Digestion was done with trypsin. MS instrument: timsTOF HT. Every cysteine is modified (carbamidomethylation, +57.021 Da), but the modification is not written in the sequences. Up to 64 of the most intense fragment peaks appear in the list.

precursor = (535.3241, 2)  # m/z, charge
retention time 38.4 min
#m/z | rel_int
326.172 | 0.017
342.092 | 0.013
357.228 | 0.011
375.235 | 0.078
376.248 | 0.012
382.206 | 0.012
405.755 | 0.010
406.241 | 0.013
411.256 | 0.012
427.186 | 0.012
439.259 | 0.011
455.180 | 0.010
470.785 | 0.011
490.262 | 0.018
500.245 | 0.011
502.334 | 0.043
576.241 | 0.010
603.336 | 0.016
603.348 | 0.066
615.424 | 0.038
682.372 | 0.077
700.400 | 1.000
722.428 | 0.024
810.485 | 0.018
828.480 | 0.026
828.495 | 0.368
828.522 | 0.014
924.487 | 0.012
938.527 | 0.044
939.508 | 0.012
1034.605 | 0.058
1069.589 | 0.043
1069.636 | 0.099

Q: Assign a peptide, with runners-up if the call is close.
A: LQKPLDLSR
Confidence: 0.99

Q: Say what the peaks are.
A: 326.172 -> internal PLD, 357.228 -> y_3-18, 375.235 -> y_3, 406.241 -> y_7-17^2+, 439.259 -> b_8-18^2+, 490.262 -> y_4, 603.348 -> y_5, 700.400 -> y_6, 810.485 -> y_7-18, 828.495 -> y_7, 1069.636 -> p

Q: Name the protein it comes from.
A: DUF6089 domain-containing protein (D1631_04785, A0A3M7TE13), residues 46 to 54; it is shared, with other genes numbering 1.